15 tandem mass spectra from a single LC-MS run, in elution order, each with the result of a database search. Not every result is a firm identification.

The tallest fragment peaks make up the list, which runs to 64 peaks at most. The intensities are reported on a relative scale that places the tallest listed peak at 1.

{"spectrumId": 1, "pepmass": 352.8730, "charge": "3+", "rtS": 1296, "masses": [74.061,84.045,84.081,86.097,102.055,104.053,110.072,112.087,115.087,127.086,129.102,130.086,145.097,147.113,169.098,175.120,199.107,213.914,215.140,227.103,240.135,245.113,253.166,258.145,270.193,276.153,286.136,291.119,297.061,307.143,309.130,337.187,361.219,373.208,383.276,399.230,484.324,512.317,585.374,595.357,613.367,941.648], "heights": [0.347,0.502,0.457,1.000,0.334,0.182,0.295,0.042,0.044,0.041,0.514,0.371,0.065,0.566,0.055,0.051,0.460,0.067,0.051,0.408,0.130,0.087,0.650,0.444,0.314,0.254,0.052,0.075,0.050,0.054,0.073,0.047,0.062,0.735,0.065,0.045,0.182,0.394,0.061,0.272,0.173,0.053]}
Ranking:
- LRLETAPEK [0.99]
Calculated mass: 1055.5975 Da; Explained intensity: 85%; Precursor neutral mass: 1055.597 Da
Peak annotations:
- 74.061: y1²⁺
- 84.045: imm E-H2O
- 84.081: imm K-NH3
- 86.097: imm L/I
- 102.055: imm E
- 112.087: imm R-NH3
- 127.086: b2-NH3²⁺
- 129.102: y1-H2O
- 130.086: y1-NH3
- 147.113: y1
- 169.098: int. AP
- 199.107: int. PE-CO
- 227.103: int. PE
- 253.166: b2-NH3
- 258.145: y2-H2O
- 270.193: b2
- 276.153: y2
- 373.208: y3
- 383.276: b3
- 484.324: a4
- 512.317: b4
- 585.374: a5
- 595.357: b5-H2O
- 613.367: b5

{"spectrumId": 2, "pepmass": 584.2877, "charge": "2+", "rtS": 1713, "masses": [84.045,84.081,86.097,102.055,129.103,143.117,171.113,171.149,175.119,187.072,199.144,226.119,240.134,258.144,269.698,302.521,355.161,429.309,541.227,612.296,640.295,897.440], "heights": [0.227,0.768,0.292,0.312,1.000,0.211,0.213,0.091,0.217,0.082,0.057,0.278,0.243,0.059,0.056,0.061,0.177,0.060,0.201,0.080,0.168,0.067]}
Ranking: not identified
Precursor neutral mass: 1166.561 Da

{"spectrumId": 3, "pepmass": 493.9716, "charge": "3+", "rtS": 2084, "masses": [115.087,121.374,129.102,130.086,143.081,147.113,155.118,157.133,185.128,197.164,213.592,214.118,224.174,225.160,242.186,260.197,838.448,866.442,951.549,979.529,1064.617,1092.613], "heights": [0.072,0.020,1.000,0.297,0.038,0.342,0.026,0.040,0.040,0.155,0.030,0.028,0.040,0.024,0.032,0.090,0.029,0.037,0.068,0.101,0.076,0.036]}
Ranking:
- KLAAAVDRPNALIK [0.60]
Precursor neutral mass: 1478.893 Da
Peak annotations:
- 129.102: y1-H2O
- 130.086: y1-NH3
- 147.113: y1
- 214.118: int. AAA
- 224.174: b2-H2O
- 225.160: b2-NH3
- 242.186: b2
- 260.197: y2

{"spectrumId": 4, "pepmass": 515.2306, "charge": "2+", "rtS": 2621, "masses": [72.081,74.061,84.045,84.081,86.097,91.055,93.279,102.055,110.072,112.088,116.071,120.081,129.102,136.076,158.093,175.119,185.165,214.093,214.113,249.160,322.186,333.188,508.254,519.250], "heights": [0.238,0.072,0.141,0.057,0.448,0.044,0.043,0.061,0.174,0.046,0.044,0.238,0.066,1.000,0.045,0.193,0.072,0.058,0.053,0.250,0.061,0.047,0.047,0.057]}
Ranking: unknown
Precursor neutral mass: 1028.447 Da

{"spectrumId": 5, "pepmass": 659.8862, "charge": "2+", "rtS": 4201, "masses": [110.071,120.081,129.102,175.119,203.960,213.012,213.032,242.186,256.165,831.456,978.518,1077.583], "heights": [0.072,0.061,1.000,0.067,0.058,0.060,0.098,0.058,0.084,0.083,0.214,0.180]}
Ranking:
- IKVFPNNLFAR [0.90]
Calculated mass: 1317.7557 Da; Explained intensity: 33%; Precursor neutral mass: 1317.758 Da
Peak annotations:
- 120.081: imm F
- 175.119: y1
- 242.186: b2
- 831.456: y7
- 978.518: y8
- 1077.583: y9

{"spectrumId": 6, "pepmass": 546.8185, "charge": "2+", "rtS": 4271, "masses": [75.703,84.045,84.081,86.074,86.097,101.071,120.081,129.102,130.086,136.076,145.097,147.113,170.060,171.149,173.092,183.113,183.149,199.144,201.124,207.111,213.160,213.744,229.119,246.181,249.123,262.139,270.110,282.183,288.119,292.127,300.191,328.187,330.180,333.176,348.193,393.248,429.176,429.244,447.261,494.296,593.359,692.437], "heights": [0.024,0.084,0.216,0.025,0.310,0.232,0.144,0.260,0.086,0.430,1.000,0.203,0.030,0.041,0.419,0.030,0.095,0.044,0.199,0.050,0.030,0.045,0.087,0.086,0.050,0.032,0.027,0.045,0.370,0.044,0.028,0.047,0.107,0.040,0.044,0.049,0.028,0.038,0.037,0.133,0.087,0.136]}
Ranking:
- TADIVVTFVK [0.99]
Calculated mass: 1091.6227 Da; Explained intensity: 78%; Precursor neutral mass: 1091.622 Da
Peak annotations:
- 84.081: imm K-NH3
- 86.097: imm L/I
- 120.081: imm F
- 129.102: y1-H2O
- 130.086: y1-NH3
- 145.097: a2
- 147.113: y1
- 171.149: int. VV-CO
- 173.092: b2
- 183.113: int. VT-H2O
- 199.144: int. VV
- 201.124: int. VT
- 213.160: int. IV
- 229.119: int. DI
- 246.181: y2
- 249.123: int. TF
- 270.110: b3-H2O
- 282.183: int. VVT-H2O
- 288.119: b3
- 300.191: int. VVT
- 328.187: int. DIV
- 330.180: int. VTF-H2O
- 348.193: int. VTF
- 393.248: y3
- 447.261: int. VVTF
- 494.296: y4
- 593.359: y5
- 692.437: y6

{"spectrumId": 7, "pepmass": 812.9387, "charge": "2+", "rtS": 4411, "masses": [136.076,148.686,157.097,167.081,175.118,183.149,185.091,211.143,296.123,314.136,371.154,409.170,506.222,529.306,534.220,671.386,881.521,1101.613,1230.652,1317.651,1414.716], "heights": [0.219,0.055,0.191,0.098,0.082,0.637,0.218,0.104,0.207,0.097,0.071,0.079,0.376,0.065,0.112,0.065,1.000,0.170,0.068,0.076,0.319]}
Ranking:
- PIPSEGYPLAAAVSPR [0.90]
Calculated mass: 1623.8621 Da; Explained intensity: 86%; Precursor neutral mass: 1623.863 Da
Peak annotations:
- 136.076: imm Y
- 157.097: int. PS-CO
- 167.081: int. PS-H2O
- 175.118: y1
- 183.149: a2
- 185.091: int. PS
- 211.143: b2
- 296.123: int. PSE-H2O
- 314.136: int. PSE
- 371.154: int. PSEG
- 529.306: y5
- 534.220: int. PSEGY
- 671.386: y7
- 881.521: y9
- 1101.613: y11
- 1230.652: y12
- 1414.716: y14

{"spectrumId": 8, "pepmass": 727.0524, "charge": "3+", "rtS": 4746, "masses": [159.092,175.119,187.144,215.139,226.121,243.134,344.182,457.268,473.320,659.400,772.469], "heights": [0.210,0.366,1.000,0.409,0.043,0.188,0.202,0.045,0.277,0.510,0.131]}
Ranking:
- TLELVKDYSDDQIWGLKR [0.90]
Calculated mass: 2178.1321 Da; Explained intensity: 95%; Precursor neutral mass: 2178.135 Da
Peak annotations:
- 159.092: imm W
- 175.119: y1
- 187.144: a2
- 215.139: b2
- 243.134: int. LE
- 344.182: b3
- 457.268: b4
- 473.320: y4
- 659.400: y5

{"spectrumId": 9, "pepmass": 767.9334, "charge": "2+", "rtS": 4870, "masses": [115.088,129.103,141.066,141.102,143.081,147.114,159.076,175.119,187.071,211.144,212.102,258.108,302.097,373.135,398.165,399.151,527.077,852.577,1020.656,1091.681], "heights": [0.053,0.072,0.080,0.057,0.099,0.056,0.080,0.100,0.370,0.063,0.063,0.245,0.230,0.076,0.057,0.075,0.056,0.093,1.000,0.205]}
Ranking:
- GEDAAAPAPLVAVVVR [0.90]
Calculated mass: 1533.8515 Da; Explained intensity: 83%; Precursor neutral mass: 1533.852 Da
Peak annotations:
- 115.088: int. AA-CO
- 143.081: int. AA
- 159.076: a2
- 175.119: y1
- 187.071: b2
- 211.144: int. PL
- 258.108: int. DAA
- 302.097: b3
- 373.135: b4
- 852.577: y8
- 1020.656: y10
- 1091.681: y11

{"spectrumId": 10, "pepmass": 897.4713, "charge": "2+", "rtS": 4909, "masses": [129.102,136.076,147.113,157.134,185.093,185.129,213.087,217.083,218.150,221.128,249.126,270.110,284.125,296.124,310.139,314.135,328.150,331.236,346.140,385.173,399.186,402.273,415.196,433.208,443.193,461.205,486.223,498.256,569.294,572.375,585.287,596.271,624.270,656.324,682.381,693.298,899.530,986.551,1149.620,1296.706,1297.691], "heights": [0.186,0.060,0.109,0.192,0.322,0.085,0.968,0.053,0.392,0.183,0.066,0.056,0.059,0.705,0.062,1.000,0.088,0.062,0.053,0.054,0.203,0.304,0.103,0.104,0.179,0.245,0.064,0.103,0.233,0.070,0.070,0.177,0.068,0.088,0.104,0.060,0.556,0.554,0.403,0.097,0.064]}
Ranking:
- IAPDTFYSPTEAVAIAK [0.99]
Calculated mass: 1792.9247 Da; Explained intensity: 68%; Precursor neutral mass: 1792.928 Da
Peak annotations:
- 129.102: y1-H2O
- 136.076: imm Y
- 147.113: y1
- 157.134: a2
- 185.129: b2
- 218.150: y2
- 284.125: int. APD
- 296.124: int. PDT-H2O
- 310.139: int. PTE-H2O
- 314.135: int. PDT
- 328.150: int. PTE
- 331.236: y3
- 385.173: int. APDT
- 399.186: int. PTEA
- 402.273: y4
- 461.205: int. PDTF
- 498.256: b5
- 569.294: int. PTEAVA
- 572.375: y6
- 624.270: int. PDTFY
- 899.530: y9
- 986.551: y10
- 1149.620: y11
- 1296.706: y12

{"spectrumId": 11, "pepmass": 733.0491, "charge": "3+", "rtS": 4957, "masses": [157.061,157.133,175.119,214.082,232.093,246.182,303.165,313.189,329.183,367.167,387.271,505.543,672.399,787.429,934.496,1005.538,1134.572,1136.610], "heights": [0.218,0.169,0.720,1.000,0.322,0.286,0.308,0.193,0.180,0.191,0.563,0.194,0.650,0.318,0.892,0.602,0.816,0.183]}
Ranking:
- [Acetyl]-NGESIGEAAVRFGLETHVLR [0.40]
Precursor neutral mass: 2196.125 Da
Peak annotations:
- 157.061: b1
- 175.119: y1
- 214.082: b2
- 313.189: y5²⁺
- 387.271: y3

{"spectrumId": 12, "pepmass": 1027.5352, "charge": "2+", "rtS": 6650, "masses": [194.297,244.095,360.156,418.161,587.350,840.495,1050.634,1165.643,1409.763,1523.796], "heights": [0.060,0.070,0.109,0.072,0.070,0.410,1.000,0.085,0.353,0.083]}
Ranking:
- LSSNENPFDPLPGVVEALR [0.90]
Calculated mass: 2053.0480 Da; Explained intensity: 91%; Precursor neutral mass: 2053.056 Da
Peak annotations:
- 360.156: int. PFD
- 587.350: y5
- 840.495: y8
- 1050.634: y10
- 1165.643: y11
- 1409.763: y13
- 1523.796: y14

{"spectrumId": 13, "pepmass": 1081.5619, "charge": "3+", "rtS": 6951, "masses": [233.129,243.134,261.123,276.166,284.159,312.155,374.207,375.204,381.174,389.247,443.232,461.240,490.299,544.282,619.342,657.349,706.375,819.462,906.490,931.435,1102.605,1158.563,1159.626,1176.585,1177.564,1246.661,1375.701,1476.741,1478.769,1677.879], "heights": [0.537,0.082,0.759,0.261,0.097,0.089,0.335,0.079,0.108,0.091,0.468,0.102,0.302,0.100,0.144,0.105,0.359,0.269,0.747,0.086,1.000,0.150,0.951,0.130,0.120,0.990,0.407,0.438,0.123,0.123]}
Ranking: not identified
Precursor neutral mass: 3241.664 Da

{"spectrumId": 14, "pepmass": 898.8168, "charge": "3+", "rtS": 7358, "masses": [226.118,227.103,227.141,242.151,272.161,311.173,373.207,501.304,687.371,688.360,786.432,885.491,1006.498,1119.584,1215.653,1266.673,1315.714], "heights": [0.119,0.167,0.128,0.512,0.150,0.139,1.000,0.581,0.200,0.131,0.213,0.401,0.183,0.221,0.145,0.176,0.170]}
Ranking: unidentified
Precursor neutral mass: 2693.429 Da

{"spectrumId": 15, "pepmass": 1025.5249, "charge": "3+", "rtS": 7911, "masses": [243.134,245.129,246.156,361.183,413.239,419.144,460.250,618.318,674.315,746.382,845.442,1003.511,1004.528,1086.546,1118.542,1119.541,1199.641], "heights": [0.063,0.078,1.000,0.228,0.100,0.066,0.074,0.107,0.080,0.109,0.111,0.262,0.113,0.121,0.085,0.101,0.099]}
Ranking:
- VALELGGSDPFILLSTDDLDGTVQSAVDAR [0.90]
Calculated mass: 3073.5455 Da; Explained intensity: 91%; Precursor neutral mass: 3073.553 Da
Peak annotations:
- 243.134: int. LE
- 245.129: int. PF
- 246.156: y2
- 361.183: y3
- 413.239: b4
- 460.250: y4
- 618.318: y6
- 746.382: y7
- 845.442: y8
- 1003.511: y10
- 1086.546: b11
- 1118.542: y11
- 1119.541: y11 iso1
- 1199.641: b12

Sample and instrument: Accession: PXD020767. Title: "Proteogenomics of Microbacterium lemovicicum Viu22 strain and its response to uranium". The sample material stems from Microbacterium sp. LEw-1055. Proteins separated by SDS-PAGE, bands sliced and digested with trypsin; peptides analysed by nanoLC-MS/MS on a Q Exactive HF with a 180-min gradient. Experimental condition: strain: Viu22. The protease here was trypsin. The peptides were measured on Q Exactive HF.